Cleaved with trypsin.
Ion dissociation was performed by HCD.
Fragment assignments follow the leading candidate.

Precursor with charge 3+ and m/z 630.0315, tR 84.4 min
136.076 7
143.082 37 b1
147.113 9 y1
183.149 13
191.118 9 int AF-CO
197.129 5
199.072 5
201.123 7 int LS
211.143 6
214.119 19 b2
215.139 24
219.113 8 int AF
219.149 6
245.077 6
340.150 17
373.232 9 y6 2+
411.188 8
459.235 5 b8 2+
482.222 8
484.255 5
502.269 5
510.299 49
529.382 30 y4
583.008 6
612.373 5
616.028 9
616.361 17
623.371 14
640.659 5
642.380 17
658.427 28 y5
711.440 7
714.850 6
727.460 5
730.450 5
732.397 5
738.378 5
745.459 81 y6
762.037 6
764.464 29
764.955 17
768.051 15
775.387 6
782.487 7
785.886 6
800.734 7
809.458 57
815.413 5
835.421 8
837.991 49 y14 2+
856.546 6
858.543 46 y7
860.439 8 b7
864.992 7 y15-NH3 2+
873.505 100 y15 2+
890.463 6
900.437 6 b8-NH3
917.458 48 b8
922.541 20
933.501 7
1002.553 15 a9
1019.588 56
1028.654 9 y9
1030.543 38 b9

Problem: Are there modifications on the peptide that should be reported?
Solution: Yes, modified as follows: carbamylation on the N-terminus.

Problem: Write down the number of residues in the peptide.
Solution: It contains 16 residues.

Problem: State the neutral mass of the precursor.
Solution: 1887.073 Da. Working: subtract the proton mass 1.00728 from the m/z, then multiply by 3.

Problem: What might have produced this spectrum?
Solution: {"[+43.0058]-VAFNRTQGLLSEILRK": "very strong"}

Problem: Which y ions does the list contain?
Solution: y1, y4, y5, y6, y7, y9, y14 and y15.

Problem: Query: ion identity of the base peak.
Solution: The annotation at m/z 873.505 is y15 2+, which stands for the last 15 residues (AFNRTQGLLSEILRK), charge 2+.